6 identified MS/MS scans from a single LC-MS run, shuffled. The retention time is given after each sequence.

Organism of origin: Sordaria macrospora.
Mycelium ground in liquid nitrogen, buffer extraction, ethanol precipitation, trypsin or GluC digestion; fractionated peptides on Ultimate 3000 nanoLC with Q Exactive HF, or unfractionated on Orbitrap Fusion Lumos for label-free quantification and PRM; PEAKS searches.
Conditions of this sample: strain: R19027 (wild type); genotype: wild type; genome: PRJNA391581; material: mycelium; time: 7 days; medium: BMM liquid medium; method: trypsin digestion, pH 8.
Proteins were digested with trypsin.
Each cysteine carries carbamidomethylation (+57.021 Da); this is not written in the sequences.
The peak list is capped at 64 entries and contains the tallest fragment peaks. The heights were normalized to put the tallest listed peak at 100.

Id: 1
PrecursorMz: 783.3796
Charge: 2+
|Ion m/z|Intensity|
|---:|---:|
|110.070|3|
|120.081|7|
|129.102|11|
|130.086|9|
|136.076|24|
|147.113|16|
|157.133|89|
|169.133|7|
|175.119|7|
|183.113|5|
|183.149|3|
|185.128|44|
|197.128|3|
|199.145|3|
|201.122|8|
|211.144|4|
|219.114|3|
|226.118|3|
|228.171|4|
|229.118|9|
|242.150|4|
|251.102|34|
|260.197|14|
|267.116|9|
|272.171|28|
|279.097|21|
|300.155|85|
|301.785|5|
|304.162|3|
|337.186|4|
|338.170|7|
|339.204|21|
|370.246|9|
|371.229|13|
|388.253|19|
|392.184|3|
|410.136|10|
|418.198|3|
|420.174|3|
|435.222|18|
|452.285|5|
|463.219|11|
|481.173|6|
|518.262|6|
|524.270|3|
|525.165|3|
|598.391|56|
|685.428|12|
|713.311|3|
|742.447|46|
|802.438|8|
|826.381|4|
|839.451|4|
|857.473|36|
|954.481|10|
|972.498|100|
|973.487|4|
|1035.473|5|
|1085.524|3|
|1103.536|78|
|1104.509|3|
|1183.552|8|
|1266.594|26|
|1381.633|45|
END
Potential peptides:
1. AIDYMDDGSPIQLK 0.99
Marked peaks: 972.498 = y9, 157.133 = a2, 300.155 = b3, 1103.536 = y10, 598.391 = y5, 742.447 = y7, 1381.633 = y12, 185.128 = b2, 857.473 = y8, 251.102 = int. DY-CO, 1266.594 = y11, 136.076 = Y immonium, 279.097 = int. DY, 339.204 = int. PIQ, 388.253 = y3, 435.222 = a4, 147.113 = y1, 260.197 = y2, 371.229 = y3-NH3, 685.428 = y6, 129.102 = y1-H2O, 463.219 = b4, 410.136 = int. DYM, 954.481 = y9-H2O, 370.246 = y3-H2O, 130.086 = y1-NH3, 229.118 = int. ID, 201.122 = int. ID-CO, 452.285 = int. PIQL, 242.150 = int. IQ, 211.144 = int. PI, 839.451 = y8-H2O, 183.149 = int. PI-CO, 1085.524 = y10-H2O, 525.165 = int. DYMD, 392.184 = int. IDY
tR = 58.7 min

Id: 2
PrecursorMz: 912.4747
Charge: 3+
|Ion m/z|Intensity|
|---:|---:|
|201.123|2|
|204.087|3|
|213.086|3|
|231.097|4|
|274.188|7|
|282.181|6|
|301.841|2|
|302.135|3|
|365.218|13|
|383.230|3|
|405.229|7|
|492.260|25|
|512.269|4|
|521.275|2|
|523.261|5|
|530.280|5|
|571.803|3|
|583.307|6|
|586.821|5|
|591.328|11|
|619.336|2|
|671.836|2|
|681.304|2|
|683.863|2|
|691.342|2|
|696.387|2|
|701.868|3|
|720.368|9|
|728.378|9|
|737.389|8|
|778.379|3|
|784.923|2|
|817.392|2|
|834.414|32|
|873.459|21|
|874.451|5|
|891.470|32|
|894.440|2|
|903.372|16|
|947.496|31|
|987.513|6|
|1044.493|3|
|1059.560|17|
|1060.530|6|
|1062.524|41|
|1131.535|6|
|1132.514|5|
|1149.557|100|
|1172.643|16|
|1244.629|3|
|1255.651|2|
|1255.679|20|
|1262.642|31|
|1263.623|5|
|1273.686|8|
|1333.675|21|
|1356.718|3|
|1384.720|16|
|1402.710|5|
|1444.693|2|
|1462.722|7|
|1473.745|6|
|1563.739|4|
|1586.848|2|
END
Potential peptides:
1. GQLSHPASIPALTEALSDLNEVSMVR 0.99
Marked peaks: 1149.557 = y10, 1062.524 = y9, 834.414 = y7, 891.470 = b9, 1262.642 = y11, 947.496 = y8, 492.260 = y4, 1333.675 = y12, 873.459 = b9-H2O, 1255.679 = b13-H2O, 1059.560 = b11, 1172.643 = b12, 1384.720 = b14-H2O, 591.328 = y5, 728.378 = b15-H2O 2+, 720.368 = y6, 737.389 = b15 2+, 1273.686 = b13, 405.229 = y3, 274.188 = y2, 1462.722 = y13, 1131.535 = y10-H2O, 583.307 = int. PALTEA, 282.181 = int. IPA, 1132.514 = y10-NH3, 530.280 = b11 2+, 523.261 = b5, 586.821 = b12 2+, 874.451 = y16 2+, 512.269 = int. PALTE, 231.097 = int. TE, 778.379 = b8, 302.135 = int. TEA, 701.868 = b14 2+, 383.230 = int. PALT, 1244.629 = y11-H2O, 213.086 = int. TE-H2O, 784.923 = b16-H2O 2+, 521.275 = b11-H2O 2+, 691.342 = b7, 201.123 = int. LS, 1444.693 = y13-H2O, 817.392 = y7-NH3, 1586.848 = b16
tR = 88.3 min

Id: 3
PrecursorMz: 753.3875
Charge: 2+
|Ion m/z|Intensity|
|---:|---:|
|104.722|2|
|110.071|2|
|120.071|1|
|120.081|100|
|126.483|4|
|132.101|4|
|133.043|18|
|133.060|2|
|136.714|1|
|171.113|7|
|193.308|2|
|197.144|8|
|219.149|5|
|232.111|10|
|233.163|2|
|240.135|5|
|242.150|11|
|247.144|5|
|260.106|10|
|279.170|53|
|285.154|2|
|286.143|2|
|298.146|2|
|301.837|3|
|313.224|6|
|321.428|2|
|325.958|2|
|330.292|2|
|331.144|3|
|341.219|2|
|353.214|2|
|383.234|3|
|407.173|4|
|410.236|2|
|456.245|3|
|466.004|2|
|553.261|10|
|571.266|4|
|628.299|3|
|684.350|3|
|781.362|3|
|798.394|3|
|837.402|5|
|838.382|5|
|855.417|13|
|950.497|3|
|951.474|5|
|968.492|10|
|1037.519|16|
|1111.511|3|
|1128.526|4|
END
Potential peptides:
1. LGAVDDLNGLCVFL 0.99
Marked peaks: 120.081 = F immonium, 279.170 = y2, 133.043 = C(cam) immonium, 855.417 = b9, 242.150 = b3, 968.492 = b10, 260.106 = int. CV, 553.261 = b6-H2O, 232.111 = int. CV-CO, 171.113 = b2, 313.224 = a4, 838.382 = b9-NH3, 837.402 = b9-H2O, 219.149 = int. VF-CO, 951.474 = b10-NH3, 247.144 = int. VF, 132.101 = y1, 1128.526 = b11, 571.266 = b6, 407.173 = int. CVF, 781.362 = b8-NH3, 1111.511 = b11-NH3, 684.350 = b7, 950.497 = b10-H2O, 331.144 = int. GLC, 798.394 = b8, 456.245 = b5, 341.219 = b4, 285.154 = int. LNG
tR = 111.8 min

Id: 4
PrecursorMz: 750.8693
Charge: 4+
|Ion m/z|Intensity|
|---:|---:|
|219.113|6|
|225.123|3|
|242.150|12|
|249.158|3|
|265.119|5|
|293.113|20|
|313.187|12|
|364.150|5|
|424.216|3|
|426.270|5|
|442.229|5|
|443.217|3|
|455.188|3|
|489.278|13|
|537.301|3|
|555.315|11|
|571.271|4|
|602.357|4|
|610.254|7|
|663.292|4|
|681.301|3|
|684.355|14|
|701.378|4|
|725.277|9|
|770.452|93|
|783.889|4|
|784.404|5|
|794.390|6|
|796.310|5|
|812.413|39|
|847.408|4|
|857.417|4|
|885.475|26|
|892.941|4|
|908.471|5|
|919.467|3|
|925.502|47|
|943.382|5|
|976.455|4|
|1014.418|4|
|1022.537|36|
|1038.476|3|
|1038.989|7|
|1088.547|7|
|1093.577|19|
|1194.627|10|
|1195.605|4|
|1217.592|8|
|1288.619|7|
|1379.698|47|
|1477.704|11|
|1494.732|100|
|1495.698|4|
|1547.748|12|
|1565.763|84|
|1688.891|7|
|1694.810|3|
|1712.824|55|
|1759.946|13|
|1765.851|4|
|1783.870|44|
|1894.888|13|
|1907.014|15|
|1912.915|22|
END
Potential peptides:
1. IQALEEQLYEAFAN(deam)GQTAHDPALSLNR 0.90
Marked peaks: 1494.732 = y14, 770.452 = y7, 1565.763 = y15, 1712.824 = y16, 925.502 = b8, 1379.698 = y13, 1783.870 = y17, 812.413 = b7, 1022.537 = y9, 885.475 = y8, 1912.915 = y18, 293.113 = int. YE, 1093.577 = y10, 684.355 = b6, 489.278 = y4, 1894.888 = y18-H2O, 242.150 = b2, 313.187 = b3, 1547.748 = y15-H2O, 1477.704 = y14-NH3, 555.315 = b5, 1194.627 = y11, 1217.592 = b10, 1288.619 = b11, 1088.547 = b9, 794.390 = b7-H2O, 219.113 = int. AF, 364.150 = int. YEA, 908.471 = b8-NH3, 426.270 = b4, 265.119 = int. YE-CO, 442.229 = int. QALE, 1765.851 = y17-H2O, 602.357 = y5, 1038.476 = y19 2+, 1694.810 = y16-H2O, 225.123 = b2-NH3, 537.301 = b5-H2O
tR = 80.9 min

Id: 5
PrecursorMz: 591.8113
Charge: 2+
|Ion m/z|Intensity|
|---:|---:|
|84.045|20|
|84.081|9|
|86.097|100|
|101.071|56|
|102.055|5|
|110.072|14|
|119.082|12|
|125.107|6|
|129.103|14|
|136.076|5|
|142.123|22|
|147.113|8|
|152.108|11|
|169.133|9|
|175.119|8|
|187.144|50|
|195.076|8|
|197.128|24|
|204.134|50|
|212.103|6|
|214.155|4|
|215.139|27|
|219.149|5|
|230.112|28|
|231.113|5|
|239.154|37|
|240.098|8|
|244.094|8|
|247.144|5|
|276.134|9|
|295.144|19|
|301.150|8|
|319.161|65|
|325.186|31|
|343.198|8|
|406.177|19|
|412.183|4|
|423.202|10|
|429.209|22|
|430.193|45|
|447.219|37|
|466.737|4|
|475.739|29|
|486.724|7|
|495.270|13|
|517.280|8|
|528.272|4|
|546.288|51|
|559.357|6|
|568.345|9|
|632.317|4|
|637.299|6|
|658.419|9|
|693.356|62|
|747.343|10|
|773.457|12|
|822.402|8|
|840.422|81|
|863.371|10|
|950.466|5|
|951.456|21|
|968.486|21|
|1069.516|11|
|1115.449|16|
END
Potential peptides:
1. LTQFFVQN(deam)GK 0.99
Marked peaks: 86.097 = L/I immonium, 840.422 = y7, 319.161 = y3, 693.356 = y6, 101.071 = Q immonium, 546.288 = y5, 204.134 = y2, 187.144 = a2, 430.193 = y4-NH3, 447.219 = y4, 325.186 = b3-H2O, 230.112 = int. TQ, 215.139 = b2, 197.128 = b2-H2O, 429.209 = y4-H2O, 968.486 = y8, 951.456 = y8-NH3, 84.045 = Q-NH3 immonium, 295.144 = int. FF, 129.103 = y1-H2O, 423.202 = int. QFF, 276.134 = int. QF, 84.081 = K-NH3 immonium, 147.113 = y1, 244.094 = int. QN(deam), 343.198 = b3, 301.150 = y3-H2O, 212.103 = int. TQ-H2O, 247.144 = int. FV, 219.149 = int. FV-CO
tR = 44.9 min

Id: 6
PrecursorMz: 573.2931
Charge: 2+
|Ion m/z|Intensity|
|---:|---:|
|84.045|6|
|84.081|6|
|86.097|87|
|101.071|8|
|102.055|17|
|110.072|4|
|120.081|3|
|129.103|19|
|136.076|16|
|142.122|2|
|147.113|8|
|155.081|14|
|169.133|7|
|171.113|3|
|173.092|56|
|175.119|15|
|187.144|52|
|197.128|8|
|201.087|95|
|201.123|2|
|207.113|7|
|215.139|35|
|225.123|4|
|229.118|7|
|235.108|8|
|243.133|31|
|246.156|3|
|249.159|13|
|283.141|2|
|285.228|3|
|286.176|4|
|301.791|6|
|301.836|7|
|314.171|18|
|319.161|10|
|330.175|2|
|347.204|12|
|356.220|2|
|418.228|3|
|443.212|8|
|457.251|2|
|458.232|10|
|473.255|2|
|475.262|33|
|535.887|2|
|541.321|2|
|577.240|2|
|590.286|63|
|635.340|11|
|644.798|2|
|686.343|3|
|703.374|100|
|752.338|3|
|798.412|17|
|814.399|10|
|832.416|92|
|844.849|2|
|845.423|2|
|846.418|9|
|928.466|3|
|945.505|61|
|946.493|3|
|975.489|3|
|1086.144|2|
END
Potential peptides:
1. AELELDQTAR 0.99
Marked peaks: 703.374 = y6, 201.087 = b2, 832.416 = y7, 86.097 = L/I immonium, 590.286 = y5, 945.505 = y8, 173.092 = a2, 215.139 = int. EL-CO, 475.262 = y4, 243.133 = int. EL, 314.171 = b3, 102.055 = E immonium, 175.119 = y1, 347.204 = y3, 814.399 = y7-H2O, 458.232 = y4-NH3, 443.212 = b4, 101.071 = Q immonium, 229.118 = int. LD, 84.045 = E-H2O immonium, 225.123 = int. EL-H2O, 286.176 = a3, 246.156 = y2, 686.343 = y6-NH3, 928.466 = y8-NH3, 457.251 = y4-H2O, 356.220 = int. LEL, 330.175 = y3-NH3, 473.255 = y8 2+, 201.123 = int. LD-CO
tR = 27.7 min